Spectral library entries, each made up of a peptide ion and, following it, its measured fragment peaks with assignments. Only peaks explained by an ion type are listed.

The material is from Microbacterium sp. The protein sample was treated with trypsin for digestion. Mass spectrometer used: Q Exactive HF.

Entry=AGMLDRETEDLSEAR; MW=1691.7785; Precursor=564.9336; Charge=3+
# mz	rel_int [%]	assignment
129.07	21	b2
158.09	23	y1-NH3
175.12	74	y1
201.12	22	internal LS
217.08	5	internal SE
229.13	20	y2-NH3
246.16	100	y2
260.11	26	b3
375.20	19	y3
462.23	86	y4
575.31	58	y5
690.34	43	y6
717.34	7	y12^2
811.38	8	y14^2
819.38	16	y7
1118.48	28	b10
Confidence in the match: 99%

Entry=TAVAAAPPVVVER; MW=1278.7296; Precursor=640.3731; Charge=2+
# mz	rel_int [%]	assignment
143.08	2	internal AA
143.12	3	internal AV-CO
145.10	18	a2
171.11	10	internal AV
173.09	55	b2
175.12	17	y1
197.13	2	internal PV
242.15	13	internal AVA
272.16	23	b3
313.19	3	internal AVAA
325.19	6	b4-H2O
343.20	10	b4
386.20	8	y3-NH3
396.22	8	b5-H2O
414.23	11	b5
467.26	6	b6-H2O
698.42	8	y6
778.45	6	b9
795.47	100	y7
866.50	37	y8
937.54	29	y9
1008.58	36	y10
1107.65	2	y11
Confidence in the match: 99%